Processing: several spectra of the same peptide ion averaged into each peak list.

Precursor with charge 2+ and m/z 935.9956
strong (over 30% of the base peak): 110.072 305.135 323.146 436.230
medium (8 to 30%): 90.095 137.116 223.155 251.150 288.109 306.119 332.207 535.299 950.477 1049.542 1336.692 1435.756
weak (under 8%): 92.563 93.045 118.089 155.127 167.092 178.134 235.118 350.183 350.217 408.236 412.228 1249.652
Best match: NAHLVSTVVSGK[Label:13C(6)15N(2)]EEEGAK[Label:13C(6)15N(2)]
Confidence: 0.90
Mods: a heavy SILAC label on K12 and a heavy SILAC label on K18 | Intensity explained: 87% | Bonds covered: 8 of 17 | Order not shown by the fragments: N1-H3, T7-V8, S10-E14, E15-A17
Fragment matches: H immonium at 110.072, b3 at 323.146, b3-H2O at 305.135, b4 at 436.230, y1-H2O at 137.116, internal-HL at 251.150, internal-HL-CO at 223.155, y13 at 1336.692, y9 at 950.477, y14 at 1435.756, b5 at 535.299, y10 at 1049.542, b3-NH3 at 306.119, y1 at 155.127, a4 at 408.236, y4 at 412.228, y12 at 1249.652, internal-HLV at 350.217

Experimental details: The sample was obtained from Escherichia coli. MS/MS fragmentation: HCD.